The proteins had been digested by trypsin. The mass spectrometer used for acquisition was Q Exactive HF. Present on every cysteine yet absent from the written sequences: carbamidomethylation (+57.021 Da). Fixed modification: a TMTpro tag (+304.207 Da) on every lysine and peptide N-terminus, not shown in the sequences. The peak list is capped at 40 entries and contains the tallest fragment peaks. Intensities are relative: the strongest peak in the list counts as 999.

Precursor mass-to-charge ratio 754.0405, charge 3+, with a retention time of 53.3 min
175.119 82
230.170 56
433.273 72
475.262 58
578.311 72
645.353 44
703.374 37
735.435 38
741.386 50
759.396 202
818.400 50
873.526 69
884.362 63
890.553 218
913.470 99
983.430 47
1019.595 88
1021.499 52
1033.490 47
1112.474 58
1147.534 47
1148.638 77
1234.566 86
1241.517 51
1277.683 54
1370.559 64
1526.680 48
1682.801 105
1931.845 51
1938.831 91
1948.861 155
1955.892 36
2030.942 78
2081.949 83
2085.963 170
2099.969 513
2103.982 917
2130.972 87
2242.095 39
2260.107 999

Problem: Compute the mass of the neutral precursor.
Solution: Computed: 2259.100 Da. Method: (m/z − 1.00728) × 3.

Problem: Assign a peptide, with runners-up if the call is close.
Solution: GAPDGGPGLSNSQDLDSGVGR 99%

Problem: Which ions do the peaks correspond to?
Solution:
  175.119 y1
  433.273 b2
  475.262 y5
  645.353 b4
  703.374 y7
  741.386 b6-H2O
  759.396 b6
  818.400 y8
  913.470 b8
  1033.490 y10
  1147.534 y11
  1234.566 y12
  2260.107 parent

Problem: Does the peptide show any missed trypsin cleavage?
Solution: None were missed.

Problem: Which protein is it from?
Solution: PDZ domain containing 4 (Pdzd4, D3ZLI9), residues 267 to 287.

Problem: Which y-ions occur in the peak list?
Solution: y1, y5, y7, y8, y10, y11 and y12.

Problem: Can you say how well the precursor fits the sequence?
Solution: The m/z should be 754.0423 in theory, so the error is -2.4 ppm.